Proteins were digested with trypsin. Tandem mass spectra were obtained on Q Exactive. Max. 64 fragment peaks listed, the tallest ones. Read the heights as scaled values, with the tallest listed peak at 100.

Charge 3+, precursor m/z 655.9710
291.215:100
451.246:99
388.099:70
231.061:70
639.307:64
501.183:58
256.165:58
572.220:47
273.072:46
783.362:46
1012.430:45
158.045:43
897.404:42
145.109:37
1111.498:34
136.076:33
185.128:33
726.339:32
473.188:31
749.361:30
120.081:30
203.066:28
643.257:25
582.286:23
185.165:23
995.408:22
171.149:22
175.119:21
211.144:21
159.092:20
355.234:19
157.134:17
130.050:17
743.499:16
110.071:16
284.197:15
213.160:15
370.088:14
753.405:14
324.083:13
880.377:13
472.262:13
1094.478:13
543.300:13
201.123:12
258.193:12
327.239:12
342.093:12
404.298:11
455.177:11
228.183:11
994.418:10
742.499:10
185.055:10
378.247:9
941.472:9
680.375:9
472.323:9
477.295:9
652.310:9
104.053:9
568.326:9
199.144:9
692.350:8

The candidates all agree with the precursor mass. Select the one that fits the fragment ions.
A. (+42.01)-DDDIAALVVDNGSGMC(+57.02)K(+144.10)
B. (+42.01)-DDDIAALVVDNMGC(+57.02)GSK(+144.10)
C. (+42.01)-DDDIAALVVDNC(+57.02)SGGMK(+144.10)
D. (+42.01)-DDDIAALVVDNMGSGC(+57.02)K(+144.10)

Answer: A
Matched b and y ion counts: 15 for A, 13 for B, 11 for C and 13 for D.

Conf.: 0.99
Peak assignments:
m/z 291.215: y1
m/z 451.246: y2
m/z 582.286: y3
m/z 639.307: y4
m/z 726.339: y5
m/z 783.362: y6
m/z 897.404: y7
m/z 1012.430: y8
m/z 1111.498: y9
m/z 158.045: b1
m/z 273.072: b2
m/z 388.099: b3
m/z 501.183: b4
m/z 572.220: b5
m/z 643.257: b6
m/z 880.377: y7-NH3
m/z 994.418: y8-H2O
m/z 995.408: y8-NH3
m/z 1094.478: y9-NH3
m/z 370.088: b3-H2O
m/z 130.050: a1
m/z 473.188: a4
m/z 157.134: internal IA-CO
m/z 171.149: internal VV-CO
m/z 185.128: internal IA
m/z 185.165: internal LV-CO
m/z 199.144: internal VV
m/z 203.066: internal DD-CO
m/z 213.160: internal LV
m/z 231.061: internal DD
m/z 256.165: internal IAA
m/z 284.197: internal ALV
m/z 355.234: internal AALV
m/z 104.053: imm. M
m/z 145.109: whole tag